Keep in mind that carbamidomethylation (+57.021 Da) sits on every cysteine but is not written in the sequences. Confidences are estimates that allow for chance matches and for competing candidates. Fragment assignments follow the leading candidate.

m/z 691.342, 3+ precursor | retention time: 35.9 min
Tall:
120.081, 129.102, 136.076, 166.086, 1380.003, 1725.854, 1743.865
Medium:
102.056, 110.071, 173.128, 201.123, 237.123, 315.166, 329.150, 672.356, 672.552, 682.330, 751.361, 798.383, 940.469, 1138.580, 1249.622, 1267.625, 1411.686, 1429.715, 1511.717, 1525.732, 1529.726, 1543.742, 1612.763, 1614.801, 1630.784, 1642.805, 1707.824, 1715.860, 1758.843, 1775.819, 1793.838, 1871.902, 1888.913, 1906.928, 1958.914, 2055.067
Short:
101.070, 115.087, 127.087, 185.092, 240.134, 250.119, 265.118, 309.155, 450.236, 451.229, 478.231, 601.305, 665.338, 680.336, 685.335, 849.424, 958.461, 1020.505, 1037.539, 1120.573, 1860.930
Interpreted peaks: 166.086 = y1 +F, 329.150 = y2 +Y, 1871.902 = y15, 1958.914 = y16 +S, 201.123 = b2 +LS, 315.166 = b3 +N, 478.231 = b4 +Y, 1020.505 = b9, 1529.726 = b13, 1642.805 = b14 +L, 1743.865 = b15 +T, 1906.928 = b16 +Y, 1511.717 = b13-18, 1725.854 = b15-18, 1888.913 = b16-18, 173.128 = a2, 450.236 = a4, 1715.860 = a15, 685.335 = precursor-18^3, 237.123 = TY-28 internal, 265.118 = TY internal, 101.070 = imm Q, 102.056 = imm E, 110.071 = imm H, 120.081 = imm F, 136.076 = imm Y
Likeliest peptide: LSNYQTNKAKHDELTYF
Probability correct: 99%
Elemental formula: C93H138N24O30; Monoisotopic mass: 2071.0011 Da; Cleavages seen: 9 of 16; Source protein: Cystatin-B (CSTB, P04080); Location: 82-98; Taxon: Homo sapiens; Precursor neutral mass: 2071.004 Da; Stretches of unproven order: Q5-A9, K10-E13

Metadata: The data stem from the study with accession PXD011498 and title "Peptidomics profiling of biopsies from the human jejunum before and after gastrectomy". Taxon: Homo sapiens. Sample conditions: material: jejunum biopsy tissue; extract: peptides, guanidine HCl homogenate, acetonitrile precipitation, HLB solid phase extraction, reduced and alkylated. Prep note: protease digestion skipped. The data come from Q Exactive.